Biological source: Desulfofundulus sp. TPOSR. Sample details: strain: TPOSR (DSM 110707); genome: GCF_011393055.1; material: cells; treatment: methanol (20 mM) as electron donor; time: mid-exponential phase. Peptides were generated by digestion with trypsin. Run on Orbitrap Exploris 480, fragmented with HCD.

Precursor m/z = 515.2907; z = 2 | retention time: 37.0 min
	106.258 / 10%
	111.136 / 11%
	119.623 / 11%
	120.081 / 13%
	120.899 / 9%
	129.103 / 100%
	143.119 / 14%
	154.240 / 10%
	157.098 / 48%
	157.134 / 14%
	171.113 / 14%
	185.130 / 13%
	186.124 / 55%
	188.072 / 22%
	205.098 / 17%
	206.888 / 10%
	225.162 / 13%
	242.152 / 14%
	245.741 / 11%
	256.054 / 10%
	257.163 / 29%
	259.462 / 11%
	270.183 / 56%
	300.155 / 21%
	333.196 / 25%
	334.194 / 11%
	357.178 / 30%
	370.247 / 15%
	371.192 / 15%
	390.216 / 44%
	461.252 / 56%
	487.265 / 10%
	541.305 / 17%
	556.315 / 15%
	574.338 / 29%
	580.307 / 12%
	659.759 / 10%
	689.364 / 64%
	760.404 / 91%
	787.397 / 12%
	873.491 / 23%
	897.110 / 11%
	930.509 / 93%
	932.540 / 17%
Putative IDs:
1. VGLADLAGKW | 99%
PTMs: none
Formula: C48H76N12O13
Share of listed intensity explained: 77%
Backbone bonds with an ion: 9 of 9
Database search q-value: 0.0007
Measured neutral mass: 1028.567 Da
Specificity: one end was not made by the enzyme
Stretches of unproven order: none
Assigned peaks:
y1 205.098
y2 333.196
y3 390.216
y4 461.252
y5 574.338
y6 689.364
y7 760.404
y8 873.491
y9 930.509
b2 157.098
b3 270.183
a2 129.103
int GL-CO 143.119
int LA-CO 157.134
int GL 171.113
int LA 185.130
int GK 186.124
int GLA 242.152
int AGK 257.163
int LAD 300.155
int GLAD 357.178
int LAGK 370.247
int ADLA 371.192